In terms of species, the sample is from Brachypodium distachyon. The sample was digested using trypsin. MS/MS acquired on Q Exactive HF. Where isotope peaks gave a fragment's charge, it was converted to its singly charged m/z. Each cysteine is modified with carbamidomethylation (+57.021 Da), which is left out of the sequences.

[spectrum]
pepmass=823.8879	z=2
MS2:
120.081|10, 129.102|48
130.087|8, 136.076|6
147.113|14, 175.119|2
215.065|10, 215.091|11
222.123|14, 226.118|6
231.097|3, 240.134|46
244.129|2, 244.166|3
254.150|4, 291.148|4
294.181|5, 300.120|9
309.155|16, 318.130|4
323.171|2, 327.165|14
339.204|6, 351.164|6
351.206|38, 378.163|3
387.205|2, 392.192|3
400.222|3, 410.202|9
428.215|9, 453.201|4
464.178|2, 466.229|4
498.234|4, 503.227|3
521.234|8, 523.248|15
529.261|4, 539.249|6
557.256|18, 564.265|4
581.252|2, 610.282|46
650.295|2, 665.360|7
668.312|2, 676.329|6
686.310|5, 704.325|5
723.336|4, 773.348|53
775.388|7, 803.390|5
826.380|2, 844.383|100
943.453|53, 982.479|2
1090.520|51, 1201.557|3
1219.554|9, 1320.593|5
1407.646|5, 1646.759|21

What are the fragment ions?
147.113 y1 | 294.181 y2 | 351.206 y3 | 466.229 y4 | 523.248 y5 | 610.282 y6 | 773.348 y7 | 844.383 y8 | 943.453 y9 | 1090.520 y10 | 1219.554 y11 | 1320.593 y12 | 1407.646 y13 | 240.134 b2 | 327.165 b3 | 428.215 b4 | 557.256 b5 | 704.325 b6 | 803.390 b7 | 129.102 y1-H2O | 130.087 y1-NH3 | 826.380 y8-H2O | 1201.557 y11-H2O | 222.123 b2-H2O | 309.155 b3-H2O | 410.202 b4-H2O | 539.249 b5-H2O | 686.310 b6-H2O | 400.222 a4 | 529.261 a5 | 676.329 a6 | 231.097 internal TE | 300.120 internal STE-H2O | 318.130 internal STE | 378.163 internal TEF | 120.081 immonium F | 136.076 immonium Y

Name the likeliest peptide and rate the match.
(-17.03)-QKSTEFVAYSGDGFK
Confidence: 99%

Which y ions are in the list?
y1, y2, y3, y4, y5, y6, y7, y8, y9, y10, y11, y12 and y13.

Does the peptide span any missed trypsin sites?
missed=1; after K2.